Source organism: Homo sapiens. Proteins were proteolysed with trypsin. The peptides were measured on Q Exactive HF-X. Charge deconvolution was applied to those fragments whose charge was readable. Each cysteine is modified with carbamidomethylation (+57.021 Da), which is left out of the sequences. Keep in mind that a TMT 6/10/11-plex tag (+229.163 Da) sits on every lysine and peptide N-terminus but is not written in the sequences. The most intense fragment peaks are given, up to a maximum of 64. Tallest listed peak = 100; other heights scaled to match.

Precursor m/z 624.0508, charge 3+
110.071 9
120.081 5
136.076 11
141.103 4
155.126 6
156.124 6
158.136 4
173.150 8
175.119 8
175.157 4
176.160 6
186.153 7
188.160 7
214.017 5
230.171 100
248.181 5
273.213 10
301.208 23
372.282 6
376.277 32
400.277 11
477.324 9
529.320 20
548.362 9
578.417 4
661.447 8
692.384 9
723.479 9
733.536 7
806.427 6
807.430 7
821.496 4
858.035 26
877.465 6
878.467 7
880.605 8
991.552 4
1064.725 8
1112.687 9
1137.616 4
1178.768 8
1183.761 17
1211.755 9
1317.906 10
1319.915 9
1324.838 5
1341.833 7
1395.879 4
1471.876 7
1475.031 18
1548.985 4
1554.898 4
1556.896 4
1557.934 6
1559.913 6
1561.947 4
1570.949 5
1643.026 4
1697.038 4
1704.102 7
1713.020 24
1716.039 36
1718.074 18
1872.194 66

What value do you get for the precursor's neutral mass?
With 1.00728 as the proton mass, (m/z − 1.00728) × 3 = 1869.131 Da.

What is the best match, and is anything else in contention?
1. AVEYNALFKK 0.99

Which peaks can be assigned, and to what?
- 120.081: imm(F)
- 136.076: imm(Y)
- 230.171: intact tag
- 273.213: a1
- 301.208: b1
- 372.282: a2
- 376.277: y1
- 400.277: b2
- 529.320: b3
- 692.384: b4
- 733.536: y2
- 806.427: b5
- 877.465: b6
- 880.605: y3
- 1064.725: y5
- 1137.616: b8
- 1178.768: y6
- 1341.833: y7

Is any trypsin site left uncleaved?
1, C-terminal to K9.

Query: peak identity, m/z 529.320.
The peak at m/z 529.320 is assigned to b3, which represents the first 3 residues (AVE), charge 1+.

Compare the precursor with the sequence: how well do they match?
The expected m/z is 624.0517, making the error -1.4 ppm.